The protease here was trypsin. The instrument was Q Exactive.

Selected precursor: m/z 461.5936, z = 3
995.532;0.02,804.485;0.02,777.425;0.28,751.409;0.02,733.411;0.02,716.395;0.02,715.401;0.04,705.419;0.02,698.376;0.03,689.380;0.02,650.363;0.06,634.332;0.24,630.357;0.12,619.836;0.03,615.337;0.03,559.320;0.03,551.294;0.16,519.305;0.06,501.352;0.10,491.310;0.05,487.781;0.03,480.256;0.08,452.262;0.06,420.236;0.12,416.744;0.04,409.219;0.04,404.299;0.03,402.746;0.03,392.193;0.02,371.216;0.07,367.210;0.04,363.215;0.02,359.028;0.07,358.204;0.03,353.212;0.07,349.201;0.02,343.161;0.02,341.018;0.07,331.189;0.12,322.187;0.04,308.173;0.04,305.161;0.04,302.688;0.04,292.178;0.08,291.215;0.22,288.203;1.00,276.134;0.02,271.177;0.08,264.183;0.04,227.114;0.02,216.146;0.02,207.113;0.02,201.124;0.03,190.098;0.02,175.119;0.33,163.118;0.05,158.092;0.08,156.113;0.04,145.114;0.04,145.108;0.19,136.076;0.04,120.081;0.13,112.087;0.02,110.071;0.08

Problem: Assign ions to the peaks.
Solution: 175.119: y1 | 322.187: y2 | 409.219: y3 | 480.256: y4 | 551.294: y5 | 650.363: y6 | 751.409: y7 | 995.532: y9 | 733.411: b5 | 367.210: b5(2+) | 416.744: b6(2+) | 452.262: b7(2+) | 487.781: b8(2+) | 158.092: y1-17 | 305.161: y2-17 | 392.193: y3-17 | 371.216: b2-17 | 615.337: b4-17 | 308.173: b4-17(2+) | 715.401: b5-18 | 358.204: b5-18(2+) | 705.419: a5 | 112.087: imm. R-17 | 120.081: imm. F | 145.108: cleaved tag

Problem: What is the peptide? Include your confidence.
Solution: (+144.10)-SRPFTVAASFR
Certainty: almost certain

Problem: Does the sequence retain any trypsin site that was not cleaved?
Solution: No missed sites.